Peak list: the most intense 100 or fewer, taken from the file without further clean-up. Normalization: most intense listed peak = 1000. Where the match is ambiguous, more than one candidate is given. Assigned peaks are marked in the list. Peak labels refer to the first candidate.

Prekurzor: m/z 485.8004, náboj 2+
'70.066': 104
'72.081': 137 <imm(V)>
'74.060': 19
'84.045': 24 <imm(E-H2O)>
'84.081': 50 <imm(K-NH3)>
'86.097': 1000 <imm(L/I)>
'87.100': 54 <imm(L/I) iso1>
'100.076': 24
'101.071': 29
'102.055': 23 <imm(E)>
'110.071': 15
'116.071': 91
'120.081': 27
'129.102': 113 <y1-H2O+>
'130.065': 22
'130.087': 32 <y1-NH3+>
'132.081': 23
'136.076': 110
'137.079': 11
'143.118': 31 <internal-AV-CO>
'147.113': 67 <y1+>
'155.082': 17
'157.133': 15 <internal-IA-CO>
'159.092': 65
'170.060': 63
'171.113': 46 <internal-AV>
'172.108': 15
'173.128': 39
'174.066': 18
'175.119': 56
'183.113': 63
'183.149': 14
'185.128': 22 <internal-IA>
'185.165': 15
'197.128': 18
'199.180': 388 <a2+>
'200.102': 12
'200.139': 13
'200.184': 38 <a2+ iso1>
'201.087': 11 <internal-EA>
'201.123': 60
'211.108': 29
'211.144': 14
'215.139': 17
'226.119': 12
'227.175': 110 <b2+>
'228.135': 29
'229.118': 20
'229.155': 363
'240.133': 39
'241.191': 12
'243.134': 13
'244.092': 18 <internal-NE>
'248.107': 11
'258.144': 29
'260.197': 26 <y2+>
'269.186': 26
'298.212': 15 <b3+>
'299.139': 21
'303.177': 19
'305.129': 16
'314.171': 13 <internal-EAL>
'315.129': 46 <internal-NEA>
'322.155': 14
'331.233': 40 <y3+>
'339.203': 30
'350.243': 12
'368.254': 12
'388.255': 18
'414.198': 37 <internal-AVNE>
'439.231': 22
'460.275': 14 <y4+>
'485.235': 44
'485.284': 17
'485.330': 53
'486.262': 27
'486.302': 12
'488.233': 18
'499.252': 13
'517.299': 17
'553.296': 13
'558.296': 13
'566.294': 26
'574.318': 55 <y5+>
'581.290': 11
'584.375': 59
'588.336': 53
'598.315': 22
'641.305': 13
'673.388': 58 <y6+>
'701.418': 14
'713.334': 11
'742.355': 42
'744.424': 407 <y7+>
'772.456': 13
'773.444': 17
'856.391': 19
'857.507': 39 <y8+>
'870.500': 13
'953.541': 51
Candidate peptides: {"LIAVNEALK": "99%"}
Modified residues: none; Chemical formula: C44H79N11O13; Monoisotopic mass: 969.5859 Da; Precursor mass error: +0.4 ppm; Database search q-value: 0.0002; From protein: Nitrogen regulatory protein P-II (glnB, A0A2K5ATC3); Organism: Candidatus Nitrosocaldus; Observed mass: 969.586 Da; Residues whose order the peaks leave open: none

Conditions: The sample comes from Candidatus Nitrosocaldus cavascurensis. Digestion was done with trypsin. Instrument used: Q Exactive HF. The software merged each recognised isotope cluster into one peak at charge 1.